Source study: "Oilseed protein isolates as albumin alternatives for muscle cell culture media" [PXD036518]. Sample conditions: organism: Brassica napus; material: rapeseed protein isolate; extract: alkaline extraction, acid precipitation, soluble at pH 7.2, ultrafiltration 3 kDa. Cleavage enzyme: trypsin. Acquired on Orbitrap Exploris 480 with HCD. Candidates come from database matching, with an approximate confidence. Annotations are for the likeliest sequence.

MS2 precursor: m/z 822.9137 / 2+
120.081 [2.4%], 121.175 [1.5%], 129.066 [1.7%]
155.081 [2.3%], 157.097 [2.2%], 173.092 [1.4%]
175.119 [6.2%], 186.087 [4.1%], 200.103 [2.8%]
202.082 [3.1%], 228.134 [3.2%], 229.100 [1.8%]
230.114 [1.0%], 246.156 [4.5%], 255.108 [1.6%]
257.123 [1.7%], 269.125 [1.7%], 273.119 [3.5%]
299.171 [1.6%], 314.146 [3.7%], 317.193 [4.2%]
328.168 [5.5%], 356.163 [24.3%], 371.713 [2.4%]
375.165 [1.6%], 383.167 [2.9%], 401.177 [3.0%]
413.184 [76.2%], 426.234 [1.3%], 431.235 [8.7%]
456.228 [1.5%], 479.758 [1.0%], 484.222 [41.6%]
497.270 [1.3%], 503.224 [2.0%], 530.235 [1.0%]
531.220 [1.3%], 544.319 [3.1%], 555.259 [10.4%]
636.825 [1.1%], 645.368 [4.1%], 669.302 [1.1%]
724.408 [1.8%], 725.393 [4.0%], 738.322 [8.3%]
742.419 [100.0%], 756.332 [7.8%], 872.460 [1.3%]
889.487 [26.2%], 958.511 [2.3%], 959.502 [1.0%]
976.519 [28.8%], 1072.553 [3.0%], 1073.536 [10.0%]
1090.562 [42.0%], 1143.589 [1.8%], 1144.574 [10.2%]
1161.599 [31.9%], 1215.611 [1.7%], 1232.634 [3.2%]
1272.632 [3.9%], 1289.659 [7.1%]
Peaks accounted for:
742.419,y7
413.184,b4
1090.562,y10
484.222,b5
1161.599,y11
976.519,y9
889.487,y8
356.163,b3
555.259,b6
1144.574,y11-NH3
1073.536,y10-NH3
431.235,y4
738.322,b8-H2O
756.332,b8
1289.659,y13
175.119,y1
328.168,a3
246.156,y2
317.193,y3
645.368,y6
186.087,internal AN
725.393,y7-NH3
1272.632,y13-NH3
314.146,internal GAAN
273.119,internal ANS
228.134,internal LN
1232.634,y12
544.319,y5
202.082,internal NS
1072.553,y10-H2O
200.103,internal GAA
120.081,imm. F
958.511,y9-H2O
157.097,internal VG
229.100,a2
1143.589,y11-H2O
724.408,y7-H2O
129.066,internal GA
257.123,internal AAN
1215.611,y12-NH3
299.171,internal LNA
255.108,internal ANS-H2O
456.228,a5
426.234,internal PTLN
872.460,y8-NH3
497.270,internal PTLNA
669.302,b7
636.825,y13-NH3^2
479.758,y9-H2O^2
Peptide candidates:
- C(+39.99)LVGAANSFPTLNAAR [70%]